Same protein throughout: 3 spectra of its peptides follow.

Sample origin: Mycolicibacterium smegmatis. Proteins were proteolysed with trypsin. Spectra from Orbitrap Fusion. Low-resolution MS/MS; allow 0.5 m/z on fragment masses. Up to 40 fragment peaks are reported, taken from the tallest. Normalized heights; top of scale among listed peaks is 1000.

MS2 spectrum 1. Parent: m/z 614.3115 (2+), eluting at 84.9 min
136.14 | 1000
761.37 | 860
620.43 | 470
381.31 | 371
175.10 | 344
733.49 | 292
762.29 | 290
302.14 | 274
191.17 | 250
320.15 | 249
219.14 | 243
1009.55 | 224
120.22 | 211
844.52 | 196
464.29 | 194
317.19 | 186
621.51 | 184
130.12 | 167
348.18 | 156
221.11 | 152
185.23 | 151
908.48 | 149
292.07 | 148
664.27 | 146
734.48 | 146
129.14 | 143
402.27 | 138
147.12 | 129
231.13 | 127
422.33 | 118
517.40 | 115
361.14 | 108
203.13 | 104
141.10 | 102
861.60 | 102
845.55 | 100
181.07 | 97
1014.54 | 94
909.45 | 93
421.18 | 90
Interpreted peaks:
175.10	y_1 +R
402.27	y_3 +QV
517.40	y_4 +D
664.27	y_5 +F
761.37	y_6 +P
381.31	y_6++
908.48	y_7 +F
1009.55	y_8 +T
219.14	b_2 +AF
320.15	b_3 +T
302.14	b_3-H2O
191.17	a_2
292.07	a_3
120.22	immonium F
762.29	y_6 iso1
909.45	y_7 iso1
Peptide call: AFTFPFDQVR
Probability correct: 0.99

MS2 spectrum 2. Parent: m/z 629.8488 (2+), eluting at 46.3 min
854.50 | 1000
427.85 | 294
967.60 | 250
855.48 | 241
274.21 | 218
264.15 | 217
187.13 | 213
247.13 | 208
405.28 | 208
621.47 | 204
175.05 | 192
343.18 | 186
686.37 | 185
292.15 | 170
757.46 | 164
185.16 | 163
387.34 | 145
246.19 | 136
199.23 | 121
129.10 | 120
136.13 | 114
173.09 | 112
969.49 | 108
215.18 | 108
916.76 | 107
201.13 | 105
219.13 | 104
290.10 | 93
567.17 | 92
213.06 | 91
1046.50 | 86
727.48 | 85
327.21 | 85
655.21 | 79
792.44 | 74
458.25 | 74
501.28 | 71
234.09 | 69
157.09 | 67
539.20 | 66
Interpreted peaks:
175.05	y_1 +R
387.34	y_3 +VL
501.28	y_4 +N
686.37	y_6 +GQ
757.46	y_7 +A
854.50	y_8 +P
427.85	y_8++
967.60	y_9 +L
292.15	b_2 +QY
405.28	b_3 +L
157.09	y_1-H2O
274.21	b_2-H2O
264.15	a_2
136.13	immonium Y
855.48	y_8 iso1
Peptide call: QYLPAGQNVLR
Probability correct: 0.99

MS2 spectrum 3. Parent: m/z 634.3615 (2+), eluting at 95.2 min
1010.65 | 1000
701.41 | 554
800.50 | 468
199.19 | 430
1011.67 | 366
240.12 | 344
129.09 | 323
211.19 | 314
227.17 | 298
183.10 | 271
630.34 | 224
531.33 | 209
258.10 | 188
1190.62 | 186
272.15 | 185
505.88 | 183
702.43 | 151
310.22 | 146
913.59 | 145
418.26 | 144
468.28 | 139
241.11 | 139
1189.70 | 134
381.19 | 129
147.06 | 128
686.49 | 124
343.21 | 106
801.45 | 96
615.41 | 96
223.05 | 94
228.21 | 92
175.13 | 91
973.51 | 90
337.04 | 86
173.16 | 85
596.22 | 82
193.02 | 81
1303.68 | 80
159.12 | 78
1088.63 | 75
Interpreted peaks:
175.13	y_1 +R
418.26	y_3 +WG
531.33	y_4 +L
630.34	y_5 +V
701.41	y_6 +A
800.50	y_7 +V
913.59	y_8 +L
1010.65	y_9 +P
505.88	y_9++
258.10	b_2 +EQ
468.28	b_4 +PL
240.12	b_2-H2O
337.04	b_3-H2O
159.12	immonium W
702.43	y_6 iso1
801.45	y_7 iso1
1011.67	y_9 iso1
Peptide call: EQPLVAVLWGR
Probability correct: 0.99

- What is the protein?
  Uracil-DNA glycosylase (ung, A0QV01).

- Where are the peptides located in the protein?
  QYLPAGQNVLR (41-51), AFTFPFDQVR (52-61), EQPLVAVLWGR (160-170).

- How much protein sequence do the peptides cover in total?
  Sequence coverage: 32/227 residues, 14%.